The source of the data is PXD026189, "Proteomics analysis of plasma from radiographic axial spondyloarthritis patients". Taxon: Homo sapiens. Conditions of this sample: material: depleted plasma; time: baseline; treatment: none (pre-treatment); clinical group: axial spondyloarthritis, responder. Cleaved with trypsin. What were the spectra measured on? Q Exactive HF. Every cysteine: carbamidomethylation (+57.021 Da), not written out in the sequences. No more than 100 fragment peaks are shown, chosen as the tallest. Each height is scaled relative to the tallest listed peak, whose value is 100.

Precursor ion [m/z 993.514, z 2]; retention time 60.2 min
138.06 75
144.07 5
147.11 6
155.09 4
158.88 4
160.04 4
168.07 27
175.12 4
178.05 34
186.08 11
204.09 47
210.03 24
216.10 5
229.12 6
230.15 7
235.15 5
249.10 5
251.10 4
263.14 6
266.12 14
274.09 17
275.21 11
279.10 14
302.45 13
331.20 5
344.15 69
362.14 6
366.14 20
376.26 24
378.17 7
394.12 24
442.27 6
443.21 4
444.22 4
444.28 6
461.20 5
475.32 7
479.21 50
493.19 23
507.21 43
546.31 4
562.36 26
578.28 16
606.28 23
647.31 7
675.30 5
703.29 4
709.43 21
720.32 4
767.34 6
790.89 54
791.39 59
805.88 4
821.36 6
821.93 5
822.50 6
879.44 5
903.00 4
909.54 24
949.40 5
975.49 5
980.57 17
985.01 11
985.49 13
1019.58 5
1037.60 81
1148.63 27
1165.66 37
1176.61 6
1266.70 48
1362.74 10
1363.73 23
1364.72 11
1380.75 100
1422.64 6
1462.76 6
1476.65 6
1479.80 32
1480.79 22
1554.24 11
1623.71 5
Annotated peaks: 147.11 (y1+), 216.10 (internal NT), 229.12 (b2+), 230.15 (internal TK), 251.10 (internal DY-CO), 263.14 (internal YV), 275.21 (y2+), 279.10 (internal DY), 344.15 (b3+), 376.26 (y3+), 378.17 (internal DYV), 394.12 (internal DDY), 475.32 (y4+), 479.21 (a4+), 493.19 (internal DDYV), 507.21 (b4+), 562.36 (y5+), 578.28 (a5+), 606.28 (b5+), 703.29 (b6-NH3+), 709.43 (y6+), 720.32 (b6+), 821.36 (b7+), 821.93 (y15++), 822.50 (y7+), 909.54 (y8+), 980.57 (y9+), 985.01 (parent-NH3++), 1019.58 (y10-H2O+), 1037.60 (y10+), 1148.63 (y11-NH3+), 1165.66 (y11+), 1266.70 (y12+), 1362.74 (y13-H2O+), 1363.73 (y13-NH3+), 1380.75 (y13+), 1479.80 (y14+)
Candidate: LDDYVNTQGASLFSVTKK
Match probability: 0.99
Calculated monoisotopic mass: 1985.0106 Da
Bond coverage: 16 of 17
Termini: one end was not made by the enzyme